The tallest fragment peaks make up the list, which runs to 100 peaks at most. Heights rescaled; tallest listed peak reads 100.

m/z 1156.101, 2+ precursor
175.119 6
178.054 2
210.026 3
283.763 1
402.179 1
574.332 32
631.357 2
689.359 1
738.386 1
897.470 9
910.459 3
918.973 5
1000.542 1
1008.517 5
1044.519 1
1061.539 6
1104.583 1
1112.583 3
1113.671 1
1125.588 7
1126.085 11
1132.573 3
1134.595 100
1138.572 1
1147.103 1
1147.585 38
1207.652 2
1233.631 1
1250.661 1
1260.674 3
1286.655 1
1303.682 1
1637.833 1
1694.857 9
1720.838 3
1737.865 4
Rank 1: IVFDRFTEK[Carbamyl]APFQDGGIATR
Match confidence: 40%
Other contenders: something else (prob. 60%)
Measured neutral mass: 2310.187 Da
Annotation: y1+ = 175.119, y6+ = 574.332, b5+ = 631.357, y7+ = 689.359, y16-NH3++ = 910.459, y16++ = 918.973, b8+ = 1008.517, y10-NH3+ = 1044.519, y10+ = 1061.539, y11+ = 1132.573, precursor-NH3++ = 1147.585, b10-NH3+ = 1233.631, b10+ = 1250.661, y12-NH3+ = 1286.655, y12+ = 1303.682, b14-NH3+ = 1720.838, b14+ = 1737.865

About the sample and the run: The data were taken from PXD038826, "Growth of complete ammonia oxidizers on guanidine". This sample is of Candidatus Nitrospira inopinata origin. Protein digestion was performed with trypsin. Acquisition: HCD on Q Exactive HF.